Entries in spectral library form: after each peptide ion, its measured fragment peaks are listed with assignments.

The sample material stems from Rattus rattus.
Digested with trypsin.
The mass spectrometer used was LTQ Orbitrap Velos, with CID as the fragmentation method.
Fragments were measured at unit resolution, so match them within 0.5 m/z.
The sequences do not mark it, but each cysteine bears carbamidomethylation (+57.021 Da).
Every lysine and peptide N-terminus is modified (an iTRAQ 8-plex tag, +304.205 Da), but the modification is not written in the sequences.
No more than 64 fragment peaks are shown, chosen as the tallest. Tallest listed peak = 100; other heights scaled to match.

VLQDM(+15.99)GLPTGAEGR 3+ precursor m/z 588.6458
335.38 : 1%
344.37 : 13% <y7^2+>
404.38 : 6% <b1>
405.31 : 1% <b1 M+1>
454.45 : 3% <b5^2+>
482.93 : 15% <b6^2+>
489.23 : 4% <y5>
516.50 : 2%
517.36 : 3% <b2>
525.41 : 15%
533.27 : 1%
539.45 : 21% <b7^2+>
547.42 : 1%
560.42 : 1%
561.52 : 3%
600.32 : 1%
645.47 : 3% <b3>
646.36 : 3%
669.35 : 8% <y7-18>
670.36 : 2%
674.33 : 1%
681.11 : 2%
687.58 : 100% <y7>
688.41 : 13% <y7 M+1>
695.58 : 2%
760.48 : 1% <b4>
787.63 : 1%
857.52 : 1% <y9>
907.54 : 1% <b5>
964.55 : 21% <b6>
965.54 : 7% <b6 M+1>
1077.59 : 9% <b7>
1078.57 : 4% <b7 M+1>
Posterior probability: 0.99

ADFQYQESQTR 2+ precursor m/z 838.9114
304.38 : 4%
375.25 : 4%
376.34 : 22% <b1>
434.38 : 7%
490.41 : 7%
491.29 : 84% <y4 or b2>
492.29 : 10%
574.34 : 5%
620.29 : 8% <y5>
638.38 : 21% <b3>
639.38 : 5% <b3 M+1>
643.35 : 7%
661.32 : 6%
707.37 : 29%
708.41 : 6%
725.40 : 28%
726.50 : 5%
728.51 : 4%
746.52 : 8%
747.51 : 4%
748.51 : 14% <b4-18 or y6>
749.44 : 5%
753.88 : 6%
756.51 : 36%
757.56 : 14%
766.47 : 18% <b4>
767.48 : 6% <b4 M+1>
774.52 : 25%
775.52 : 10%
785.91 : 48%
792.51 : 16%
793.59 : 8%
808.59 : 11%
809.73 : 5%
810.53 : 35%
811.54 : 10%
901.57 : 4% <a5>
911.52 : 23% <y7 or b5-18>
912.59 : 9%
929.42 : 10% <b5>
1022.54 : 4% <y8-17>
1039.55 : 13% <y8>
1040.64 : 7%
1057.61 : 9% <b6>
1169.61 : 5%
1186.58 : 100% <y9>
1187.56 : 52% <y9 M+1>
1273.62 : 4% <b8>
1284.57 : 4% <y10-17>
1301.59 : 29% <y10>
1302.60 : 16% <y10 M+1>
1355.62 : 4%
1372.62 : 58%
1373.71 : 38%
1456.63 : 5%
1457.67 : 4%
1458.63 : 12%
1459.65 : 6%
1512.80 : 4%
1530.78 : 4%
1531.72 : 4%
1533.68 : 4%
1534.79 : 6%
1535.70 : 5%
Posterior probability: 0.99

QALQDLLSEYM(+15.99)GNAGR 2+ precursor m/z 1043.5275
433.37 : 10% <b1>
474.35 : 2% <y5>
504.33 : 5% <b2>
557.33 : 2% <y10^2+>
589.48 : 2% <a3>
617.46 : 5% <b3>
618.42 : 2% <b3 M+1>
720.46 : 5%
721.47 : 2%
745.57 : 5% <b4>
784.35 : 2% <y7>
849.50 : 2%
859.59 : 2%
860.60 : 18% <b5>
861.61 : 4% <b5 M+1>
896.58 : 3%
936.51 : 7%
937.53 : 2%
973.70 : 7% <b6>
974.74 : 2% <b6 M+1>
1000.50 : 7% <y9>
1001.49 : 2% <y9 M+1>
1002.92 : 8%
1003.65 : 4%
1011.81 : 100%
1012.65 : 3%
1049.60 : 4%
1086.75 : 8% <b7>
1087.77 : 3% <b7 M+1>
1113.56 : 4% <y10>
1162.67 : 10%
1163.68 : 5%
1173.77 : 2% <b8>
1226.63 : 10% <y11>
1227.63 : 4% <y11 M+1>
1277.65 : 4%
1278.67 : 2%
1284.66 : 2%
1302.75 : 4% <b9>
1341.59 : 3% <y12>
1342.69 : 2% <y12 M+1>
1405.69 : 4%
1406.72 : 2%
1465.76 : 2% <b10>
1469.70 : 3% <y13>
1470.67 : 2% <y13 M+1>
1518.76 : 3%
1519.79 : 3%
1582.84 : 3% <y14>
1583.78 : 2% <y14 M+1>
1589.81 : 7%
1590.83 : 4%
1653.75 : 6% <y15>
1654.75 : 4% <y15 M+1>
1700.81 : 4%
1701.83 : 3%
1717.82 : 5%
1718.84 : 5%
1764.90 : 4%
1765.87 : 2%
1781.86 : 4%
1782.92 : 4%
1803.98 : 2%
1804.99 : 2%
Posterior probability: 0.99